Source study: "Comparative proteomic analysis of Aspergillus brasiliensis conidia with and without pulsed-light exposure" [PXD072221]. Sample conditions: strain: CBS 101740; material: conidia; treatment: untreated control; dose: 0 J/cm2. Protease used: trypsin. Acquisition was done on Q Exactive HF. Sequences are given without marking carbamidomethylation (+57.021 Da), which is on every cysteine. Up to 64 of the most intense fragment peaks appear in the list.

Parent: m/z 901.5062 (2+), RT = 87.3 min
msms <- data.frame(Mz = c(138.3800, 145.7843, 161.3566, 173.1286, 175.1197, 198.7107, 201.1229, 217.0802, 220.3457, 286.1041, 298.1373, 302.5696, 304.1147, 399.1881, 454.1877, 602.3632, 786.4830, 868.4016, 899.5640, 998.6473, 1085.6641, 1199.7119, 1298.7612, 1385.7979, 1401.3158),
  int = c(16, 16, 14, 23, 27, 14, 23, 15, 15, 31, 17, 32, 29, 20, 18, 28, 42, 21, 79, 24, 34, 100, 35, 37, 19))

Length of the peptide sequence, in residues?
18 residues in total.

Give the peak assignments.
m/z 1199.71: y12
m/z 899.56: y9
m/z 786.48: y8
m/z 1385.80: y14
m/z 1298.76: y13
m/z 1085.66: y11
m/z 286.10: b3-H2O
m/z 304.11: b3
m/z 602.36: y6
m/z 175.12: y1
m/z 998.65: y10
m/z 201.12: int SL
m/z 173.13: int SL-CO
m/z 399.19: b4-H2O
m/z 217.08: b2

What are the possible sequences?
TDSLSVNSVLAIAATALR
Confidence in the match: 99%

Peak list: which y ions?
y1, y6, y8, y9, y10, y11, y12, y13 and y14.